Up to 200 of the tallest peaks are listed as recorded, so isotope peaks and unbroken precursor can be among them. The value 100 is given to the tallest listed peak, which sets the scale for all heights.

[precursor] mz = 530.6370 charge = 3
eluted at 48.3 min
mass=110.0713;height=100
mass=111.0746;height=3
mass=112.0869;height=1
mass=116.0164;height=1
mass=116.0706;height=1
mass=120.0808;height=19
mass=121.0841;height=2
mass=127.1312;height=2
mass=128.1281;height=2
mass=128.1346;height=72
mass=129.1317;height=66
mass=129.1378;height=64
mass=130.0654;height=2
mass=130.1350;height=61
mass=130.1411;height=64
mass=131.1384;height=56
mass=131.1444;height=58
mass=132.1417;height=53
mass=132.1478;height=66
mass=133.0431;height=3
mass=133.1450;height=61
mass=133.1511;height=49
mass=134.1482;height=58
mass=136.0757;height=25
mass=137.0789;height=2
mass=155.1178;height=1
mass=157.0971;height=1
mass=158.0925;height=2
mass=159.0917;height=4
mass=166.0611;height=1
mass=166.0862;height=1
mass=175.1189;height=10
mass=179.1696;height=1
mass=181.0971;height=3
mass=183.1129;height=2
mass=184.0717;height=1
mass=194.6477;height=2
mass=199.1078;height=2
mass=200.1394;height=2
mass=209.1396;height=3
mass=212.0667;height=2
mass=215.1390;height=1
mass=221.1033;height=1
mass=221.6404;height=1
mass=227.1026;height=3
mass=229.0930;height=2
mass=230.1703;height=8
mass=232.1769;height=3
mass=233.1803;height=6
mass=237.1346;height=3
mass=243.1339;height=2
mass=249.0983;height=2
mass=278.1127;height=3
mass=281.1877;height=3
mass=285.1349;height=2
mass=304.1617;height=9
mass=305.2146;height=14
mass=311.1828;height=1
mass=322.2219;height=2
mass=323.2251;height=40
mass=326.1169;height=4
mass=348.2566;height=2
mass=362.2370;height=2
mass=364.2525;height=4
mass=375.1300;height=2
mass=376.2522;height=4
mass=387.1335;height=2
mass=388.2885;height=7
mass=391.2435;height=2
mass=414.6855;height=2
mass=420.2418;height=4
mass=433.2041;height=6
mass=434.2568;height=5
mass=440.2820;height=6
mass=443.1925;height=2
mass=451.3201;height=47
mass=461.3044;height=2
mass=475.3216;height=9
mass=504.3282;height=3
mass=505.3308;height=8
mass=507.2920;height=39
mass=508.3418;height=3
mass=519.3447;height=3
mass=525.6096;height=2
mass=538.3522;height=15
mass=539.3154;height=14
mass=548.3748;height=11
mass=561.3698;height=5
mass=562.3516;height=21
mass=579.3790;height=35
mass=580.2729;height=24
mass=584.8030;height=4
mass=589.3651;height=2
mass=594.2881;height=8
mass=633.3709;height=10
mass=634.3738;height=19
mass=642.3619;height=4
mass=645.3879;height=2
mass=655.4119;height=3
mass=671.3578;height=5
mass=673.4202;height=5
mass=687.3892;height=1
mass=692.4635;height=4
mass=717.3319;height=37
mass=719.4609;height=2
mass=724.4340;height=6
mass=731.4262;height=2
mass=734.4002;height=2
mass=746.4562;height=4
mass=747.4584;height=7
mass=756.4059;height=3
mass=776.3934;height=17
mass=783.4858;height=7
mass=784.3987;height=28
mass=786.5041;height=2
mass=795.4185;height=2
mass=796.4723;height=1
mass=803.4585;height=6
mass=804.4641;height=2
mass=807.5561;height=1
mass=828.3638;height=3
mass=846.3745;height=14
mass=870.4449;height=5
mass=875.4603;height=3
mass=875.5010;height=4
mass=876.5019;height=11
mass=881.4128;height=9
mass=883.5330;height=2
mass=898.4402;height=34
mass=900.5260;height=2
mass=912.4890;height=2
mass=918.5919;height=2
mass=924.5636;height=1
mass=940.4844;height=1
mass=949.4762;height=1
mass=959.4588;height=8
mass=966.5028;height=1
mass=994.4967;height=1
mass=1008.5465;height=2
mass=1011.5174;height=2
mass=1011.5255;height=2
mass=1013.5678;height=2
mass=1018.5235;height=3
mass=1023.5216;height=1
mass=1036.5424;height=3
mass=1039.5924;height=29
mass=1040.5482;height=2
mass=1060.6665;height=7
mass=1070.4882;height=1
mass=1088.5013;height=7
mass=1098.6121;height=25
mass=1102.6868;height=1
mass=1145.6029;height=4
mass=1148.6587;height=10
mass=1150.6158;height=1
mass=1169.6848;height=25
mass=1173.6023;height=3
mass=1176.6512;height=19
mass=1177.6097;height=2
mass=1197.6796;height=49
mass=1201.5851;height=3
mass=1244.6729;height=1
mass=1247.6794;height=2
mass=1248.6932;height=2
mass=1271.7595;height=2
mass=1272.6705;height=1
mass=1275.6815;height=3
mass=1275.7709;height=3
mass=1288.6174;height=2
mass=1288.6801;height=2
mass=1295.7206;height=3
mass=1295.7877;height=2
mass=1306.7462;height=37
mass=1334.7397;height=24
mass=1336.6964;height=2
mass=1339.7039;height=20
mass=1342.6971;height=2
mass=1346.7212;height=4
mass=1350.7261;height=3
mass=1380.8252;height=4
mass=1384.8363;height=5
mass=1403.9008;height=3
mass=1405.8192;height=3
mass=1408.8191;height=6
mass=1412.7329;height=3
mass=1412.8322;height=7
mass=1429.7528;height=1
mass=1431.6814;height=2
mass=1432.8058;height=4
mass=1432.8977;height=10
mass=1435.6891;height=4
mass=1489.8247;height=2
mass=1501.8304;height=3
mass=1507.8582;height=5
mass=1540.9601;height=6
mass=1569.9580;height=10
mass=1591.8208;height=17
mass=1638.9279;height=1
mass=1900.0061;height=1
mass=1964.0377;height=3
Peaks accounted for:
- 451.3201: y1
- 579.3790: y2
- 692.4635: y3
- 507.2920: b2
- 784.3987: b4
- 898.4402: b5
- 1011.5255: b6
- 561.3698: y2-H2O
- 562.3516: y2-NH3
- 881.4128: b5-NH3
- 994.4967: b6-NH3
- 642.3619: a3
- 756.4059: a4
- 870.4449: a5
- 136.0757: immonium Y
- 305.2146: cleaved tag
- 127.1312: tag reporter
- 128.1281: tag reporter
- 128.1346: tag reporter
- 129.1317: tag reporter
- 129.1378: tag reporter
- 130.1350: tag reporter
- 130.1411: tag reporter
- 131.1384: tag reporter
- 131.1444: tag reporter
- 132.1417: tag reporter
- 132.1478: tag reporter
- 133.1450: tag reporter
- 133.1511: tag reporter
- 134.1482: tag reporter
- 137.0789: immonium Y isotope
Hits:
  (+304.21)-MAYNNIQK(+304.21), 95%
PTMs: a TMTpro tag on the N-terminus and a TMTpro tag on K8
Monoisotopic mass: 1588.8892 Da
Precursor mass error: -0.0 ppm
Matched intensity: 49%
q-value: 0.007
Protein: Torsin-1A-interacting protein 1 (Tor1aip1, Q5PQX1)
Position in protein: 302-309
Taxon: Rattus norvegicus
Residues whose order the peaks leave open: M1-A2, Y3-N4
Probable second peptide in the scan: (+304.21)-SIELEHFEER/3 at m/z 531.61, with y1 175.1189, y2 304.1617, y3 433.2041, b2 505.3308, y4 580.2729, b3 634.3738, y5 717.3319, b4 747.4584, y6 846.3745, b5 876.5019, y7 959.4588, y8 1088.5013, y9 1201.5851

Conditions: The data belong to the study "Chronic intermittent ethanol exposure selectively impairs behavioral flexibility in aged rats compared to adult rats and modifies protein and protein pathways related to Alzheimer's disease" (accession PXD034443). Sample from Rattus norvegicus. The sample: material: hippocampus; time: aged (70 weeks old at start); tmt mix: ethanol gavage and water gavage rats; fraction: 12. enzyme=trypsin. The instrument in this experiment was Q Exactive HF.